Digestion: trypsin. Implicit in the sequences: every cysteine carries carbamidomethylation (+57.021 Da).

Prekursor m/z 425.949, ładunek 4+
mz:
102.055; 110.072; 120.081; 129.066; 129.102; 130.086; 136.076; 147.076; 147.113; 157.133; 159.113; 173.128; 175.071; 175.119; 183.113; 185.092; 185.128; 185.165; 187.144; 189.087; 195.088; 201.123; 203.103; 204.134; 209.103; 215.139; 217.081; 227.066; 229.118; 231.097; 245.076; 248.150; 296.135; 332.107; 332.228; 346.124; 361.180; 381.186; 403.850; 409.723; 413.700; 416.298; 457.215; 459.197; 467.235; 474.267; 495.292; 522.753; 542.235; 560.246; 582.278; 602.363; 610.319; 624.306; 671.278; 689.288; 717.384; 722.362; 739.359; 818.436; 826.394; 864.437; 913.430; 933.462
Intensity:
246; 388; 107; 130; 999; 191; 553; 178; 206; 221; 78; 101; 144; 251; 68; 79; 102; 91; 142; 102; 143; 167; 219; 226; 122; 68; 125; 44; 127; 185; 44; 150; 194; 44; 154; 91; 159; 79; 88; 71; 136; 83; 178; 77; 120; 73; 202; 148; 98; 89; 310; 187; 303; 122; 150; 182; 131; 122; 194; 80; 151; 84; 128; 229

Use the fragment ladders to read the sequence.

The precursor is at m/z 425.949, its charge is 4+, and its neutral mass is 1699.767 Da.

Starting from water plus a proton (19.018), the y series reads from the C-terminus:
y1 147.113: +128.095 = K
y2 204.134: +57.021 = G
y3 332.228: +128.094 = K
y4 495.292: +163.064 = Y
y5 610.319: +115.027 = D
y6 739.359: +129.040 = E
y7 826.394: +87.035 = S
y8 913.430: +87.036 = S
What is left from the last y ion to MH+: 787.34 = an unread stretch

For the b series, read from the N-terminus and start from a proton (1.007):
b ion 296.135: +295.128 = an unread stretch
b ion 459.197: +163.062 = Y
b ion 560.246: +101.049 = T
b ion 689.288: +129.042 = E

Joining the ladders at b 689.288 and y 913.430: 99.06 = V

Reading, N- to C-terminus: <295.128>YTEVSSEDYKGK (unresolved stretches are given as masses).

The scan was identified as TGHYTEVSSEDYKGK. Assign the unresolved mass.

The gap of 295.128 is TGH, calculated 295.128.
Total: 1699.769 Da calculated, 1699.767 Da from the precursor.

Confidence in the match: 99%
Fragment assignments: 102.055 imm E, 110.072 imm H, 129.102 y1-H2O, 130.086 y1-NH3, 136.076 imm Y, 147.076 int. SS-CO, 147.113 y1, 175.071 int. SS, 189.087 int. SE-CO, 195.088 int. GH, 201.123 int. EV-CO, 203.103 int. TE-CO, 204.134 y2, 217.081 int. SE, 227.066 int. ED-H2O, 229.118 int. EV, 231.097 int. TE, 245.076 int. ED, 248.150 y4(2+), 296.135 b3, 332.107 int. SED, 332.228 y3, 361.180 y6-H2O(2+), 381.186 y10(3+), 413.700 y7(2+), 457.215 y8(2+), 459.197 b4, 495.292 y4, 542.235 b5-H2O, 560.246 b5, 610.319 y5, 671.278 b6-H2O, 689.288 b6, 739.359 y6, 826.394 y7, 913.430 y8